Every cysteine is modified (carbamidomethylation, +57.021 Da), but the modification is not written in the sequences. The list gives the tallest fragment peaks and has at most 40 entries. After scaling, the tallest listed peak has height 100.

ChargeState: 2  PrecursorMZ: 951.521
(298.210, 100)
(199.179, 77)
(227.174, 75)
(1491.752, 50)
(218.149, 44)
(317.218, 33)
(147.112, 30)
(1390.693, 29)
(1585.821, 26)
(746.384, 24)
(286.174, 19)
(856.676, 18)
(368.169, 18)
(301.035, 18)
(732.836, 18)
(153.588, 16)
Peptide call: IIAITGAQGDRNFLDVAK (90%)
Calculated monoisotopic mass: 1901.0371 Da
Matched intensity: 85%
Backbone bonds with an ion: 7 of 17
From protein: Response regulator, CheY like (NITMOv2_2436, A0A0K2GDA1)
Residues: 76-93
Fragment ions: 147.11 y1, 218.15 y2, 317.22 y3, 1390.69 y13, 1491.75 y14, 746.38 y14^2+, 227.17 b2, 298.21 b3, 1585.82 b15, 199.18 a2, 286.17 internal AIT

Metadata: Taxon: Nitrospira moscoviensis. Soluble proteins: bead/sonication lysis, TCA precipitation, urea, DTT/IAM, trypsin, high pH RP fractionation (8 fractions). Membranes: French press, ultracentrifugation, DDM solubilisation, LysC/trypsin/chymotrypsin digests, Oasis HLB. Nano-LC DDA on Q Exactive Plus, duplicate injections. Sample conditions: run type: fraction series; strain: M-1; genome: NZ_CP011801.1; material: cells; medium: NOB mineral salts medium with nitrite; setting: membrane bioreactor, steady state; extract: soluble protein fraction, high pH reversed-phase fractionated; fraction: high pH fraction 6. Digestion enzyme: trypsin.